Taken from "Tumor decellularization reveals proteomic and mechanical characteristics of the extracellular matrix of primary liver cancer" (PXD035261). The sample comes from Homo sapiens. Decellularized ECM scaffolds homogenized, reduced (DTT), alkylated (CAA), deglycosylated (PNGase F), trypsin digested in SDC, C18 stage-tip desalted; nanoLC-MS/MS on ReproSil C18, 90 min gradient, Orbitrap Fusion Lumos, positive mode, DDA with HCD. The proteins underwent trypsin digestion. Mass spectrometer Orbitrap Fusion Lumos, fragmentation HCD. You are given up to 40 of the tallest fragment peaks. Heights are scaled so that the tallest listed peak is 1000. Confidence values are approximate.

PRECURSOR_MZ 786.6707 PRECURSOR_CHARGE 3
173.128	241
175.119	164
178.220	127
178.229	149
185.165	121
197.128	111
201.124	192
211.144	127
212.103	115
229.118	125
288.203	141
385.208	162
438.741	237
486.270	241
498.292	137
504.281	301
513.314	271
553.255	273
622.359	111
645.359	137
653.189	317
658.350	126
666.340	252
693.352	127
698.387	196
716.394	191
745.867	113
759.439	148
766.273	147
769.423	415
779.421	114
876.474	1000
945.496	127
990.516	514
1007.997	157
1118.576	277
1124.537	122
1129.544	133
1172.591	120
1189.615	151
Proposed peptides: {"M(ox)TC(cam)EDINEC(cam)AQNPLLC(cam)AFR": "high"}
Modified residues: oxidation on M1, carbamidomethylation on C3, carbamidomethylation on C9 and carbamidomethylation on C16
Explained intensity: 50%
Bond coverage: 10 of 18
Species: Homo sapiens
Precursor neutral mass: 2356.990 Da
Termini: one end was not made by the enzyme
Residues whose order the peaks leave open: M1-D5, N7-C9, C16-F18
Annotation:
175.119 → y1
201.124 → int. DI-CO
211.144 → int. PL
212.103 → int. NP
229.118 → int. DI
438.741 → y7(2+)
553.255 → y4
653.189 → b5
666.340 → y5
766.273 → b6
779.421 → y6
876.474 → y7
990.516 → y8
1118.576 → y9
1172.591 → y10-NH3
1189.615 → y10